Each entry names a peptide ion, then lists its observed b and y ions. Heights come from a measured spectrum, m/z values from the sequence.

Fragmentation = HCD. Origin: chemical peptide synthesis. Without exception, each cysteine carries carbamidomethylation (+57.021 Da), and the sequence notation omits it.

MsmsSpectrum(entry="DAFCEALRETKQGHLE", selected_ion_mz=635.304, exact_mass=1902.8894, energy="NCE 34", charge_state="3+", data={148.060: (0.220, "y1"), 187.071: (0.270, "b2"), 261.145: (0.120, "y2"), 334.140: (0.080, "b3"), 356.193: (0.090, "y6++"), 398.203: (0.090, "y3"), 455.225: (0.090, "y4"), 549.289: (0.060, "y9++"), 583.283: (0.040, "y5"), 605.831: (0.090, "y10++"), 641.349: (0.240, "y11++"), 705.870: (0.360, "y12++"), 711.378: (0.050, "y6"), 785.886: (1.000, "y13++"), 812.426: (0.040, "y7"), 822.383: (0.080, "b14++"), 859.420: (0.480, "y14++")})

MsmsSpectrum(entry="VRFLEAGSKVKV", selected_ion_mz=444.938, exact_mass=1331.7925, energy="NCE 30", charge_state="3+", data={118.086: (0.220, "y1"), 237.176: (0.020, "y4++"), 246.181: (0.180, "y2"), 256.177: (0.110, "b2"), 280.692: (0.090, "y5++"), 309.203: (0.280, "y6++"), 323.190: (0.160, "b5++"), 344.721: (0.460, "y7++"), 345.250: (0.040, "y3"), 358.708: (0.040, "b6++"), 387.219: (0.010, "b7++"), 403.245: (0.270, "b3"), 409.243: (0.020, "y8++"), 473.345: (0.080, "y4"), 494.782: (0.030, "b9++"), 516.329: (0.570, "b4"), 539.319: (0.010, "y10++"), 544.317: (0.210, "b10++"), 560.377: (0.120, "y5"), 608.364: (0.210, "b11++"), 617.369: (1.000, "y11++"), 645.372: (0.760, "b5"), 688.435: (0.220, "y7"), 716.409: (0.080, "b6"), 773.430: (0.070, "b7"), 817.478: (0.040, "y8"), 860.462: (0.080, "b8"), 988.557: (0.070, "b9"), 1087.626: (0.030, "b10")})

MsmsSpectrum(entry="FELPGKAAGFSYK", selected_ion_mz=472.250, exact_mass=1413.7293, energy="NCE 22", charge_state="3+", data={147.113: (0.010, "y1"), 277.118: (0.530, "b2"), 390.202: (0.090, "b3"), 397.208: (0.010, "y3"), 407.727: (0.010, "b8++"), 464.748: (0.030, "y9++"), 513.274: (1.000, "y10++"), 544.277: (0.020, "y4"), 569.816: (0.970, "y11++"), 601.298: (0.060, "y5"), 634.338: (0.220, "y12++"), 672.335: (0.040, "y6"), 743.372: (0.050, "y7"), 928.489: (0.020, "y9")})

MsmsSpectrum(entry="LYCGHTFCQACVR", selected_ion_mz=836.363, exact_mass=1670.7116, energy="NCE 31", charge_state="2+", data={175.119: (0.230, "y1"), 274.187: (0.060, "y2"), 277.155: (0.240, "b2"), 434.218: (0.170, "y3"), 505.255: (0.190, "y4"), 589.763: (0.250, "y9++"), 618.274: (0.050, "y10++"), 631.266: (0.180, "b5"), 633.314: (0.170, "y5"), 698.289: (0.580, "y11++"), 732.313: (0.060, "b6"), 779.821: (0.300, "y12++"), 793.344: (0.490, "y6"), 940.413: (0.780, "y7"), 1041.460: (1.000, "y8"), 1178.519: (0.200, "y9"), 1235.541: (0.350, "y10"), 1395.571: (0.240, "y11")})

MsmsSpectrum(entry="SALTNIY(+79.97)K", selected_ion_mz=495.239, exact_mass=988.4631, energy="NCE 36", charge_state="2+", data={147.113: (0.080, "y1"), 159.076: (0.350, "b2"), 272.160: (0.060, "b3"), 373.208: (0.020, "b4"), 390.142: (1.000, "y2"), 503.227: (0.320, "y3"), 617.269: (0.330, "y4"), 718.317: (0.550, "y5"), 831.401: (0.140, "y6"), 902.438: (0.020, "y7")})

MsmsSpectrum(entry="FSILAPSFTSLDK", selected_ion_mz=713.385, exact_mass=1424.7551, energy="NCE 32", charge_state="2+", data={147.113: (0.030, "y1"), 235.108: (0.150, "b2"), 262.140: (0.020, "y2"), 348.192: (0.110, "b3"), 375.224: (0.010, "y3"), 447.732: (0.050, "y8++"), 461.276: (0.040, "b4"), 462.256: (0.070, "y4"), 483.251: (0.020, "y9++"), 563.304: (0.080, "y5"), 710.372: (0.060, "y6"), 797.404: (0.070, "y7"), 894.457: (1.000, "y8"), 965.494: (0.440, "y9"), 1078.578: (0.220, "y10"), 1191.662: (0.040, "y11"), 1278.694: (0.020, "y12")})

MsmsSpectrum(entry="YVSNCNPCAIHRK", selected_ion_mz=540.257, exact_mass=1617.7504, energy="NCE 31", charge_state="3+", data={147.113: (0.040, "y1"), 263.139: (0.110, "b2"), 303.214: (0.030, "y2"), 440.273: (0.070, "y3"), 441.242: (0.070, "y7++"), 498.264: (0.030, "y8++"), 553.357: (0.040, "y4"), 578.279: (0.100, "y9++"), 624.394: (0.040, "y5"), 635.301: (0.080, "y10++"), 678.817: (1.000, "y11++"), 728.351: (0.130, "y12++"), 784.425: (0.020, "y6"), 881.477: (0.190, "y7"), 995.520: (0.040, "y8")})

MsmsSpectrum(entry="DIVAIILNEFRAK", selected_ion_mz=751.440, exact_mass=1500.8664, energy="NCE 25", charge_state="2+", data={328.187: (0.333, "b3"), 399.224: (1.000, "b4"), 512.308: (1.000, "b5"), 587.851: (0.667, "y10++"), 625.392: (0.667, "b6"), 637.385: (0.667, "y11++"), 764.405: (1.000, "y6"), 877.489: (1.000, "y7"), 990.573: (1.000, "y8"), 1103.657: (0.333, "y9"), 1174.694: (0.333, "y10")})

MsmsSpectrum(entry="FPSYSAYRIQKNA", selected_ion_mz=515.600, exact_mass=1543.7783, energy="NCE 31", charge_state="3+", data={204.098: (0.125, "y2"), 245.128: (0.203, "b2"), 332.160: (0.031, "b3"), 332.193: (0.094, "y3"), 460.251: (0.031, "y4"), 482.272: (0.062, "y8++"), 525.788: (0.266, "y9++"), 573.336: (0.031, "y5"), 607.320: (0.406, "y10++"), 650.836: (1.000, "y11++"), 671.351: (0.047, "b11++"), 699.362: (0.516, "y12++"), 729.437: (0.031, "y6"), 892.500: (0.062, "y7"), 963.537: (0.062, "y8"), 1050.569: (0.125, "y9"), 1213.600: (0.031, "b10"), 1300.664: (0.031, "y11")})

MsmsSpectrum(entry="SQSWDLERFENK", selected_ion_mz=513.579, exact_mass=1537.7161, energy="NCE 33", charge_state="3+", data={147.113: (0.160, "y1"), 216.098: (0.470, "b2"), 261.156: (0.280, "y2"), 303.130: (0.060, "b3"), 347.188: (0.030, "y5++"), 390.198: (0.020, "y3"), 411.709: (0.020, "y6++"), 468.251: (0.220, "y7++"), 525.764: (0.270, "y8++"), 537.267: (0.050, "y4"), 618.804: (0.310, "y9++"), 662.320: (1.000, "y10++"), 693.368: (0.100, "y5"), 726.349: (0.020, "y11++"), 822.410: (0.150, "y6"), 935.495: (0.170, "y7"), 1050.521: (0.420, "y8"), 1149.532: (0.020, "b9")})

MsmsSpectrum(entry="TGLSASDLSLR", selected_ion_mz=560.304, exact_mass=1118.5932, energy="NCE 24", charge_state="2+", data={159.076: (0.170, "b2"), 175.119: (0.030, "y1"), 272.160: (0.310, "b3"), 288.203: (0.020, "y2"), 359.193: (0.140, "b4"), 375.235: (0.090, "y3"), 424.727: (0.030, "y8++"), 430.230: (0.070, "b5"), 481.269: (0.190, "y9++"), 488.319: (0.090, "y4"), 509.780: (0.030, "y10++"), 517.262: (0.020, "b6"), 603.346: (0.130, "y5"), 632.289: (0.020, "b7"), 690.378: (0.520, "y6"), 745.373: (0.010, "b8"), 761.415: (0.450, "y7"), 848.447: (1.000, "y8"), 961.531: (0.070, "y9"), 1018.553: (0.030, "y10")})

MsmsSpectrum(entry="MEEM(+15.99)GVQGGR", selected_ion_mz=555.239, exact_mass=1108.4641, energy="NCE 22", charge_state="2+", data={261.090: (0.889, "b2"), 289.162: (0.667, "y3"), 390.133: (0.333, "b3"), 417.220: (0.778, "y4"), 425.198: (0.778, "y8++"), 489.719: (0.222, "y9++"), 516.289: (0.111, "y5"), 537.168: (0.222, "b4"), 573.310: (0.667, "y6"), 693.258: (0.333, "b6"), 720.346: (0.444, "y7"), 821.317: (0.222, "b7"), 849.388: (1.000, "y8"), 978.431: (0.222, "y9")})

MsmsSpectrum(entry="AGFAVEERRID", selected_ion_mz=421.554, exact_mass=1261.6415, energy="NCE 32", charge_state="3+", data={129.066: (0.110, "b2"), 134.045: (0.010, "y1"), 276.134: (0.100, "b3"), 280.169: (0.120, "y4++"), 344.690: (0.170, "y5++"), 403.230: (0.020, "y3"), 409.212: (0.040, "y6++"), 458.746: (0.270, "y7++"), 494.265: (0.940, "y8++"), 559.331: (0.030, "y4"), 567.799: (0.550, "y9++"), 596.309: (1.000, "y10++")})

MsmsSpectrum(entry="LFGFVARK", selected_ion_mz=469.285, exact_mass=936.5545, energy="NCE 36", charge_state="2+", data={147.113: (0.070, "y1"), 261.160: (0.090, "b2"), 303.214: (0.020, "y2"), 310.698: (0.010, "y5++"), 318.181: (0.070, "b3"), 339.208: (0.040, "y6++"), 374.251: (0.120, "y3"), 412.742: (0.040, "y7++"), 473.319: (0.170, "y4"), 620.388: (0.130, "y5"), 677.409: (1.000, "y6"), 824.478: (0.320, "y7")})